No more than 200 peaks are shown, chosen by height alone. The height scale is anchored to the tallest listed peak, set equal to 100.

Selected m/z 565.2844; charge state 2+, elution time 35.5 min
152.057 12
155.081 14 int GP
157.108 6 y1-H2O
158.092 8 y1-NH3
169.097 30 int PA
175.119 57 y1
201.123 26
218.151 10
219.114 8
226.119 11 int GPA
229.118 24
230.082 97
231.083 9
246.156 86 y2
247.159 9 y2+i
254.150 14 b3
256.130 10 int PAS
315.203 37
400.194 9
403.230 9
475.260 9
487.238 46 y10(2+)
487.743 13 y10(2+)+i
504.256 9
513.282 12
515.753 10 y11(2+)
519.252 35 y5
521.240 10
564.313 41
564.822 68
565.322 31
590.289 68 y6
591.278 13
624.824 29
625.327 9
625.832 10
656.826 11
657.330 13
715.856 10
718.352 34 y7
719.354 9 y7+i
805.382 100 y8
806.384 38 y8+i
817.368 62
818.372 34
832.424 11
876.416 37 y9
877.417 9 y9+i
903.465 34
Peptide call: VGPASQAASDAR
Assignment confidence: 99%
PTMs: none
Precursor mass error: +1.7 ppm
Protein: ABC transporter, transmembrane ATP-binding protein (SPO0027, Q5LWH4)
Residues: 206-217
Species: Ruegeria pomeroyi
Neutral mass: 1128.554 Da
Residues the ladder does not order: A8-D10

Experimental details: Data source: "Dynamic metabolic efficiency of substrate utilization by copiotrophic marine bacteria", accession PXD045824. Species listed for the study: Alteromonas macleodii and Ruegeria pomeroyi DSS-3. Conditions of this sample: strain: DSS-3; material: cells; medium: acetate. Proteins were subjected to digestion with trypsin. Data were collected on Orbitrap Fusion.